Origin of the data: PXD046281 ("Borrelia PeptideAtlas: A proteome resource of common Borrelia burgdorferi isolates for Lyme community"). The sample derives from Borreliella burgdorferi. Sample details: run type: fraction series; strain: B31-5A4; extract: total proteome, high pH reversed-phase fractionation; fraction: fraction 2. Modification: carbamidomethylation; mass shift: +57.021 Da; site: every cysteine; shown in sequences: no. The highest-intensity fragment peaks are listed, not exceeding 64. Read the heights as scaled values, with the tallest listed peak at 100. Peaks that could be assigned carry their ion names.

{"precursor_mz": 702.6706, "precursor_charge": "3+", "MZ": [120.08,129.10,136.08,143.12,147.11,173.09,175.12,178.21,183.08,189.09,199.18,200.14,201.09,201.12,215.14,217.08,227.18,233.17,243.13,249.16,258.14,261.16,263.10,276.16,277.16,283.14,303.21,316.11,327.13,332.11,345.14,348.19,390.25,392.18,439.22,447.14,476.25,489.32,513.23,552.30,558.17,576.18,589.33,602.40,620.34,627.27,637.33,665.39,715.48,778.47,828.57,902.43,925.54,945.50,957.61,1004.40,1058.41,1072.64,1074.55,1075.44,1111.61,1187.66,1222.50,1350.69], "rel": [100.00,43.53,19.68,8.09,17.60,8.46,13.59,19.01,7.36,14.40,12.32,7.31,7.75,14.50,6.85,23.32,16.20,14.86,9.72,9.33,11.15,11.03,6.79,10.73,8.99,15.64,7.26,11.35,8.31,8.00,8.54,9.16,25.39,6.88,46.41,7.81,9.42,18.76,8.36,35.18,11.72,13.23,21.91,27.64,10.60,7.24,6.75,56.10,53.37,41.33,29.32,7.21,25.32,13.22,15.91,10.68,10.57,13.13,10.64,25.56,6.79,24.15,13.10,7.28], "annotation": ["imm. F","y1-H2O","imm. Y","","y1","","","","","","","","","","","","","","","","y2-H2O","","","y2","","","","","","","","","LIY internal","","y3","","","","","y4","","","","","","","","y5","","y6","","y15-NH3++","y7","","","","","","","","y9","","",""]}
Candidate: (ac)-ENM(ox)SVNFDDAFILIYEK
Estimated confidence: fairly confident, 90%
PTMs: acetylation on the N-terminus and oxidation on M3 | Molecular formula: C95H140N20O32S | Monoisotopic mass: 2104.9663 Da | Mass error: +11.2 ppm | Explained intensity: 40% | Bonds covered: 8 of 16 | Precursor neutral mass: 2104.990 Da | Stretches of unproven order: E1-D8, D9-A10